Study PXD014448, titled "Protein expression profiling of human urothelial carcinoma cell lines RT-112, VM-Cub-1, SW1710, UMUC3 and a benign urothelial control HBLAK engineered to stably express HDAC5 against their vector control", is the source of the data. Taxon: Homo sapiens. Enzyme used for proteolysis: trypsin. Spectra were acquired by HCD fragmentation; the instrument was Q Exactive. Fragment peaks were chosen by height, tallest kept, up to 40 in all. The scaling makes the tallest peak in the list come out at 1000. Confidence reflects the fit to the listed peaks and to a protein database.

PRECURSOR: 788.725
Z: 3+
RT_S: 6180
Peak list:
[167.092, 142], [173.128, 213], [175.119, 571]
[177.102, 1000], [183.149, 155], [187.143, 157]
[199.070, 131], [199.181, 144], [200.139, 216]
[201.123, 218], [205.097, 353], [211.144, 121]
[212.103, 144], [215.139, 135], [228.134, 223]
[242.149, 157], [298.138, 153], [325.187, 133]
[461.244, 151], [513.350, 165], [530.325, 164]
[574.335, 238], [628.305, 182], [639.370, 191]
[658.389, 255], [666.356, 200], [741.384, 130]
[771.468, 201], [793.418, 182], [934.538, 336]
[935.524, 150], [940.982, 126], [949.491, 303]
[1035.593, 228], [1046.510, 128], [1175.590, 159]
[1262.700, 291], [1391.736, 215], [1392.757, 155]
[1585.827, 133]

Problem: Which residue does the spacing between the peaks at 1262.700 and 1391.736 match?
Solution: The residue mass of glutamate (E) is 129.043, which matches the gap of 129.036.

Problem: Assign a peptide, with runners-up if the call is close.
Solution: GFFDPNTH(cam)ENLTYLQLLER
Posterior probability: 85%
Could also be: something unlisted - 15%

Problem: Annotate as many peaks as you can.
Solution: 177.102 [a2], 175.119 [y1], 205.097 [b2], 934.538 [y7], 949.491 [y15 2+], 1262.700 [y10], 658.389 [y5], 1035.593 [y8], 228.134 [internal NL], 200.139 [internal NL-CO], 1391.736 [y11], 771.468 [y6], 793.418 [y12 2+], 530.325 [y4], 242.149 [internal LQ], 187.143 [internal LT-CO], 212.103 [internal PN], 215.139 [internal LT], 1585.827 [y12], 940.982 [y15-NH3 2+]